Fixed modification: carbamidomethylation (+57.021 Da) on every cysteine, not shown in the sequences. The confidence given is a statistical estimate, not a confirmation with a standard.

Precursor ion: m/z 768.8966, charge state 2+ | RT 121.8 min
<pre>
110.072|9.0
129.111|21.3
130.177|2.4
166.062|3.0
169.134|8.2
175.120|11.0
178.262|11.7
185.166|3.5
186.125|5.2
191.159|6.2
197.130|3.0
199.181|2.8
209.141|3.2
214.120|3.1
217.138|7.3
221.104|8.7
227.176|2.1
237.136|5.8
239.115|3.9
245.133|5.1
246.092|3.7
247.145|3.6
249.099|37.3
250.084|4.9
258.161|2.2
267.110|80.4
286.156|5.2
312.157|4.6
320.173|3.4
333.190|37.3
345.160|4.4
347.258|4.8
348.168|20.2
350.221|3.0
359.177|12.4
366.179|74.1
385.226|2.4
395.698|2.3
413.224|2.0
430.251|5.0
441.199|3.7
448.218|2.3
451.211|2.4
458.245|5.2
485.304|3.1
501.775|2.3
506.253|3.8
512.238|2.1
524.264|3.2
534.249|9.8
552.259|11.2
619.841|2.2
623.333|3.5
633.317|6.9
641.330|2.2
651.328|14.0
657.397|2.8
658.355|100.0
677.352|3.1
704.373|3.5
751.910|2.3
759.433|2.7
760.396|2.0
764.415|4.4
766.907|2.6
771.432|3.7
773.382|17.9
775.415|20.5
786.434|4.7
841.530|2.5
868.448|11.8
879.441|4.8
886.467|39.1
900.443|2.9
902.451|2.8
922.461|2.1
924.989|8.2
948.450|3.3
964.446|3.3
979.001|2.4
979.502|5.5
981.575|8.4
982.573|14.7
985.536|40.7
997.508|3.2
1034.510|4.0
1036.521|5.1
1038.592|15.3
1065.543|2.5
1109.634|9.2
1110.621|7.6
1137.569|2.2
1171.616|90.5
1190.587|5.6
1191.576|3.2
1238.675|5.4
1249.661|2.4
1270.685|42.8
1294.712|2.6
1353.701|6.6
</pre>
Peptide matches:
* EHVWVIDPIDGTR [99%]
PTMs: none
Monoisotopic mass: 1535.7732 Da
Error: +3.5 ppm
Cleavages seen: 10 of 12
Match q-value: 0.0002
Source protein: Histidinol-phosphatase (RHE_CH03573, Q2K4A7)
Residues: 89-101
Taxon: Rhizobium etli
Measured neutral mass: 1535.779 Da
Order taken from the database: P8-I9, G11-T12
Fragment matches:
imm H: 110.07
y1: 175.12
internal HV-CO: 209.14
internal HV: 237.14
a2: 239.12
b2-H2O: 249.10
internal VW-CO: 258.16
b2: 267.11
internal VW: 286.16
y3: 333.19
b3-H2O: 348.17
b3: 366.18
internal VWV: 385.23
internal DPID: 441.20
y4: 448.22
a4: 524.26
b4-H2O: 534.25
b4: 552.26
a5: 623.33
b5-H2O: 633.32
y6-NH3: 641.33
b5: 651.33
y6: 658.36
y12^2+: 704.37
b6: 764.42
y7: 773.38
b7: 879.44
y8: 886.47
y9: 985.54
y10: 1171.62
y11: 1270.69

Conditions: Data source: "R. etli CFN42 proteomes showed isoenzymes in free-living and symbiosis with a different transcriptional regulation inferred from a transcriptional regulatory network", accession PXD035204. Species sampled: Rhizobium etli CFN 42. Sample details: strain: CFN42; material: bacteroids from root nodules; setting: symbiosis with Phaseolus vulgaris; time: 18 days post-inoculation. Digestion of the proteins employed trypsin. Instrument used: LTQ. Fragmentation used: HCD.